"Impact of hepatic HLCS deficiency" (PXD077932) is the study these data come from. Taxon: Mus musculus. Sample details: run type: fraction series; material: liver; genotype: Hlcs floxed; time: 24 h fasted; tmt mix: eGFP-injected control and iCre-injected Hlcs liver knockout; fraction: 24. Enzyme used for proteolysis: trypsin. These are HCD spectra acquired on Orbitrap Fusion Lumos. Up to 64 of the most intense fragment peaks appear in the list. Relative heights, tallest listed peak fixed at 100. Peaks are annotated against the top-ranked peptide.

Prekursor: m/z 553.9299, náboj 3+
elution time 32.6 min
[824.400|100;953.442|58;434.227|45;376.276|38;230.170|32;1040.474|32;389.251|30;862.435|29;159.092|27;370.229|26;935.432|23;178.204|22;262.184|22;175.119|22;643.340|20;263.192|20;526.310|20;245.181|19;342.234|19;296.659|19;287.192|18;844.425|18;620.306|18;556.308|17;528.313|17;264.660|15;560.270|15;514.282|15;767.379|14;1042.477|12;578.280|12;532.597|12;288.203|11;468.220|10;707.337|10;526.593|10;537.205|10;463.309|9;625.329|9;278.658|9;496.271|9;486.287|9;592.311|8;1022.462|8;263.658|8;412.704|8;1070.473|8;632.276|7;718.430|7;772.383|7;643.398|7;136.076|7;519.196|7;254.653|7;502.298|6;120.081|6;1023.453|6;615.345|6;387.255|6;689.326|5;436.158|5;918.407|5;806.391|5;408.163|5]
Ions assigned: 159.092 [W immonium]; 175.119 [y(1)]; 230.170 [whole tag]; 254.653 [y(4)-H2O++]; 263.658 [y(4)++]; 287.192 [b(1)]; 288.203 [y(2)]; 370.229 [b(2)-CH4SO]; 389.251 [y(3)]; 412.704 [y(8)++]; 434.227 [b(2)]; 468.220 [y(9)-H2O++]; 526.310 [y(4)]; 532.597 [precursor-CH4SO+++]; 556.308 [b(3)-CH4SO]; 592.311 [a(3)]; 620.306 [b(3)]; 643.340 [b(4)-CH4SO]; 689.326 [b(4)-H2O]; 707.337 [b(4)]; 767.379 [y(7)]; 772.383 [b(5)-CH4SO]; 806.391 [y(8)-H2O]; 824.400 [y(8)]; 935.432 [y(9)-H2O]; 953.442 [y(9)]; 1022.462 [y(10)-H2O]; 1023.453 [y(10)-NH3]; 1040.474 [y(10)]; 1070.473 [b(9)-CH4SO]
Sequence: [TMT6plex]-GM[Oxidation]WSEGN[Ammonia-loss]GSHTIR, leaning
Measured neutral mass: 1658.768 Da